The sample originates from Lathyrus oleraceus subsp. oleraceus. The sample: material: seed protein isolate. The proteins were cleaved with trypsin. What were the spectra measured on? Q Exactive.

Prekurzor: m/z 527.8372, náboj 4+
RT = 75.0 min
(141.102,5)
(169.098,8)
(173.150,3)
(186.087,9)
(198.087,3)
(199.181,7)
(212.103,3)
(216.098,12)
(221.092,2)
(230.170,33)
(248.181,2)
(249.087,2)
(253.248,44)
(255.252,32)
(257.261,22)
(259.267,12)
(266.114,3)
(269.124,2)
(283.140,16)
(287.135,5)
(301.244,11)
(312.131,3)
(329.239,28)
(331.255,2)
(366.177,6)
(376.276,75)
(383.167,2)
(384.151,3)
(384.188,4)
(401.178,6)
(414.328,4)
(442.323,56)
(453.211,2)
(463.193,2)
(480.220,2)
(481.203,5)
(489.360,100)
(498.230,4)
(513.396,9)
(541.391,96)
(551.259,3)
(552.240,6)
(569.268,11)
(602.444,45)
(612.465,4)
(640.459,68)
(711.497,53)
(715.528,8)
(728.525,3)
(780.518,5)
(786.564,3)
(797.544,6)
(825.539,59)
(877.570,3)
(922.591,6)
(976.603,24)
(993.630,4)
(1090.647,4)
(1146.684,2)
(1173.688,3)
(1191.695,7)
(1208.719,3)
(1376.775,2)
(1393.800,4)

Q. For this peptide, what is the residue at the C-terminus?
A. Lysine (K).

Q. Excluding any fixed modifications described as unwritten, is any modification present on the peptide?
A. Yes, the peptide carries a TMT 6/10/11-plex tag on the N-terminus and a TMT 6/10/11-plex tag on K16.

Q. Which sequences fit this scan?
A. (tmt)-VLVVANPANTNALILK(tmt)
Chance of being right: 0.99
Lower-ranked matches: n/a

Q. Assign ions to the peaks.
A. 489.36 (y2); 541.39 (b3); 376.28 (y1); 640.46 (b4); 825.54 (b6); 442.32 (b2); 711.50 (b5); 602.44 (y3); 230.17 (whole tag); 329.24 (b1); 976.60 (b8-NH3); 283.14 (ANP internal); 216.10 (NT internal); 301.24 (a1); 569.27 (PANTNA internal); 186.09 (AN internal); 513.40 (a3); 169.10 (PA internal); 715.53 (y4); 1191.70 (b10-NH3); 401.18 (ANTN internal); 922.59 (b7); 797.54 (a6); 287.14 (ANT internal); 141.10 (PA-CO internal); 384.19 (PANT internal); 993.63 (b8); 1090.65 (b9-NH3); 1393.80 (b12); 612.47 (a4); 414.33 (a2); 498.23 (PANTN internal); 198.09 (NT-H2O internal); 786.56 (y5); 212.10 (NP internal); 1208.72 (b10); 1376.78 (b12-NH3); 269.12 (ANT-H2O internal)

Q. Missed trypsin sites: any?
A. No missed cleavages.

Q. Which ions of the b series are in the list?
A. b1, b2, b3, b4, b5, b6, b7, b8, b10 and b12.